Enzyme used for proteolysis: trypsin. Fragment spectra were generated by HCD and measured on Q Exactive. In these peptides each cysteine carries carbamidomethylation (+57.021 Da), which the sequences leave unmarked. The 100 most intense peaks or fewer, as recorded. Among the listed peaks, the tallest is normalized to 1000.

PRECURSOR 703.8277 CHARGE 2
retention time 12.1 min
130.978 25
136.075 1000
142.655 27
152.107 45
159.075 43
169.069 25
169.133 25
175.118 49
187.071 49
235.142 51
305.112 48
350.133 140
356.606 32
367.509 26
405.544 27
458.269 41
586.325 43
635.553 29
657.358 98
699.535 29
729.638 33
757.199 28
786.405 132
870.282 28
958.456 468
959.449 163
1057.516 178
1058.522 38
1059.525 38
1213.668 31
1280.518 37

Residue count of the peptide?
12 residues.

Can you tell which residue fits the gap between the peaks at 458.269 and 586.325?
A gap of 128.056 fits glutamine (Q), residue mass 128.059.

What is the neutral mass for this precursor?
1405.641 Da, obtained as 2 × (m/z − 1.00728).

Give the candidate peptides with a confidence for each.
DAYVGDEAQSK[+68.0262]R [near certain]

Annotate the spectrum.
136.075 [imm. Y], 159.075 [a2], 175.118 [y1], 187.071 [b2], 350.133 [b3], 458.269 [y3], 586.325 [y4], 657.358 [y5], 786.405 [y6], 958.456 [y8], 1057.516 [y9], 1058.522 [y9 13C], 1059.525 [y9 13C2]